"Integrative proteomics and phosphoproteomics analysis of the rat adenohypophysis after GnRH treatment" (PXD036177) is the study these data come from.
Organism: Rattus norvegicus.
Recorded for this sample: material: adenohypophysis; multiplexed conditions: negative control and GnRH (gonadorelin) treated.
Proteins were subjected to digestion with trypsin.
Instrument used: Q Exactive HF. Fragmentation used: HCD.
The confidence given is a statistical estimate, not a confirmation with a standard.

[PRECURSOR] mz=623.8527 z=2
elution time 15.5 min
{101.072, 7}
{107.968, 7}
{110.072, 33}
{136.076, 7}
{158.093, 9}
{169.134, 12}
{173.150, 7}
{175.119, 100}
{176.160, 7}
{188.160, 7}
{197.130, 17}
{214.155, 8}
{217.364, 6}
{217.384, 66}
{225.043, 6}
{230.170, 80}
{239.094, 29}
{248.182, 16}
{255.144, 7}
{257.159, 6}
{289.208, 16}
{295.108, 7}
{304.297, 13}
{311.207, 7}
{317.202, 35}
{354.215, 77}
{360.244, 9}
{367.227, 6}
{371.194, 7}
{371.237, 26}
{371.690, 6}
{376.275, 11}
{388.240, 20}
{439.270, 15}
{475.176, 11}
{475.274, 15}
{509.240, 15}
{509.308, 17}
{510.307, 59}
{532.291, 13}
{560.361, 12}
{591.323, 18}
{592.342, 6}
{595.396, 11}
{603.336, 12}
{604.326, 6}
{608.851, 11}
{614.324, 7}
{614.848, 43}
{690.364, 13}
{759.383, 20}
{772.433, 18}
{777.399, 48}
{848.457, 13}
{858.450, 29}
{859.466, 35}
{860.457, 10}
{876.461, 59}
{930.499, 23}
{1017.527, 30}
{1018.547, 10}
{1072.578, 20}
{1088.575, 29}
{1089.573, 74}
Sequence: (+229.16)-SASGASSVPVR
Reliability: almost certain, 99%
PTMs: a TMT 6/10/11-plex tag on the N-terminus; Molecular formula: C49[13C]4H92N15[15N]O18; Monoisotopic mass: 1245.6880 Da; Precursor mass error: +2.3 ppm; Explained intensity: 55%; Bonds covered: 9 of 10; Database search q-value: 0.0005; Source protein: Heparan sulfate proteoglycan 2 (Hspg2, F1LTJ5); Protein positions: 2059-2069; Order taken from the database: P9-V10
Ions assigned: [(158.09, "y(1)-NH3"), (169.13, "int(VP-CO)"), (175.12, "y(1)"), (197.13, "int(VP)"), (230.17, "tag ion"), (257.16, "y(2)-NH3"), (289.21, "a(1)"), (317.20, "b(1)"), (354.22, "y(3)-NH3"), (360.24, "a(2)"), (371.19, "int(SSVP)"), (371.24, "y(3)"), (388.24, "b(2)"), (475.27, "b(3)"), (532.29, "b(4)"), (603.34, "b(5)"), (614.85, "precursor-H2O^2"), (690.36, "b(6)"), (759.38, "b(7)-H2O"), (772.43, "y(8)"), (777.40, "b(7)"), (858.45, "b(8)-H2O"), (859.47, "y(9)"), (876.46, "b(8)"), (930.50, "y(10)"), (1072.58, "b(10)")]